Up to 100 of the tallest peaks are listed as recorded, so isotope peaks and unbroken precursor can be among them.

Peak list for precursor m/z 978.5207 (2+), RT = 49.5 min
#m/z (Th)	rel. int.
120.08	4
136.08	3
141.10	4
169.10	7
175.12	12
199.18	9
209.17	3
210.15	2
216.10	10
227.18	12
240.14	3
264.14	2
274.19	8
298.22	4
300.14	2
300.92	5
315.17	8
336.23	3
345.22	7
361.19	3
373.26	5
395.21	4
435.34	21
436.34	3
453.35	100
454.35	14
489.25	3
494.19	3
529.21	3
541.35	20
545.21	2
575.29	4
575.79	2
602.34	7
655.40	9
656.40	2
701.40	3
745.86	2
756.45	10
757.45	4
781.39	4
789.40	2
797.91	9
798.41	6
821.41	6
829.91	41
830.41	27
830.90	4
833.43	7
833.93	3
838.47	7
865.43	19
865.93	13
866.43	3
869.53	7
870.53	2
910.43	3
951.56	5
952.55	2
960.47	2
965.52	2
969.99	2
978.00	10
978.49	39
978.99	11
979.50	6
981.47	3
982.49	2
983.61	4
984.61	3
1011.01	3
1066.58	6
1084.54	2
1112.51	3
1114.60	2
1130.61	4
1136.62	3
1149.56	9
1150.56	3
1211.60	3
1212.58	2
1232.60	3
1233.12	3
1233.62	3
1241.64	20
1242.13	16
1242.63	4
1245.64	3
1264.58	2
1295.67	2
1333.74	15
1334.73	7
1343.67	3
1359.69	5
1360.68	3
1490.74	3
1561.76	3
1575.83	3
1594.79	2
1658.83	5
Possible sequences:
* IIAPAMNDNM(ox)LTNPAVVR: 0.99
Formula: C83H142N24O26S2
Mass error: +15.3 ppm
Explained intensity: 37%
Bond coverage: 14 of 17
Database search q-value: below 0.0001
Fragment ions: 175.12 -> y1+, 274.19 -> y2+, 373.26 -> y3+, 541.35 -> y5+, 655.40 -> y6+, 756.45 -> y7+, 869.53 -> y8+, 1130.61 -> y10+, 1245.64 -> y11+, 1359.69 -> y12+, 745.86 -> y13++, 1561.76 -> y14+, 781.39 -> y14++, 1658.83 -> y15+, 829.91 -> y15++, 865.43 -> y16++, 227.18 -> b2+, 298.22 -> b3+, 797.91 -> y15-CH4SO++, 821.41 -> y15-NH3++, 833.43 -> y16-CH4SO++, 209.17 -> b2-H2O+, 199.18 -> a2+, 240.14 -> internal APA, 300.14 -> internal PAM, 529.21 -> internal PAMND, 656.40 -> y6+ iso1, 757.45 -> y7+ iso1, 798.41 -> y15-CH4SO++ iso1, 830.41 -> y15++ iso1, 833.93 -> y16-CH4SO++ iso1, 865.93 -> y16++ iso1, 866.43 -> y16++ iso2, 870.53 -> y8+ iso1

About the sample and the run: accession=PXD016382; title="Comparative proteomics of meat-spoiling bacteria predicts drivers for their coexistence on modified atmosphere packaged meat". Experimental condition: material: bacterial cells; medium: meat simulation medium; time: exponential growth phase. Digestion of the proteins employed trypsin. Fragmentation was carried out by HCD, with Q Exactive HF-X as the instrument.